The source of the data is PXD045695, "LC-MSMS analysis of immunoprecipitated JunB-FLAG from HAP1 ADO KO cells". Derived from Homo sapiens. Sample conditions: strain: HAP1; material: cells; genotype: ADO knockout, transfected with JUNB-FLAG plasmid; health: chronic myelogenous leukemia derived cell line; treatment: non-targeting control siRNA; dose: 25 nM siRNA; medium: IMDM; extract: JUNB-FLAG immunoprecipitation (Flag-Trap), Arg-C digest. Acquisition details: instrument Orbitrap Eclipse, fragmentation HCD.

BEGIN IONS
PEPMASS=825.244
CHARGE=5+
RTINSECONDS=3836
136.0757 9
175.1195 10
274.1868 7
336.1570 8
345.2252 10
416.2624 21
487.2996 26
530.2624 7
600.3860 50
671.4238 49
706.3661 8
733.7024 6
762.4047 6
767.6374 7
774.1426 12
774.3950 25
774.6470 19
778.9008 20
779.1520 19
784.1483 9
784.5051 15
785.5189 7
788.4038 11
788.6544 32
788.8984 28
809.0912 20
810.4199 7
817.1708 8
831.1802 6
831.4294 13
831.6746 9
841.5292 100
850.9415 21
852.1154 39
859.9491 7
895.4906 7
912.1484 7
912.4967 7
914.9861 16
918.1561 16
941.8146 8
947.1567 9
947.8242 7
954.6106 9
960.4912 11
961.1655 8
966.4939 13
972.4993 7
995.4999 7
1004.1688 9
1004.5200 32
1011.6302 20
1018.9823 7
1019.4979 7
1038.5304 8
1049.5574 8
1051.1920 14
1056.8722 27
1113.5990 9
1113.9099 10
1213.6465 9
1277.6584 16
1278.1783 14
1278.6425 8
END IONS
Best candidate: ISLRMIEDAERDGTLKPGDTIIEPTSGNTGIGLALAAAVR
Certainty: 0.90
Modifications: none
Chemical formula: C176H301N51O60S
Explained intensity: 51%
Bond coverage: 19 of 39
Protein: Cystathionine beta-synthase (CBS, P35520)
Position in protein: 122-161
Taxon: Homo sapiens
Observed mass: 4121.184 Da
Ion assignments: 841.5292 = y9+, 600.3860 = y6+, 671.4238 = y7+, 852.1154 = b23+++, 1056.8722 = b30+++, 487.2996 = y5+, 416.2624 = y4+, 850.9415 = b15++, 1011.6302 = y11+, 809.0912 = b22+++, 914.9861 = b16++, 918.1561 = b25+++, 1277.6584 = b23++, 784.5051 = y8+, 175.1195 = y1+, 345.2252 = y3+, 954.6106 = y10+, 1004.1688 = b28+++, 947.1567 = b26+++, 706.3661 = b12-H2O++, 274.1868 = y2+, 733.7024 = b20+++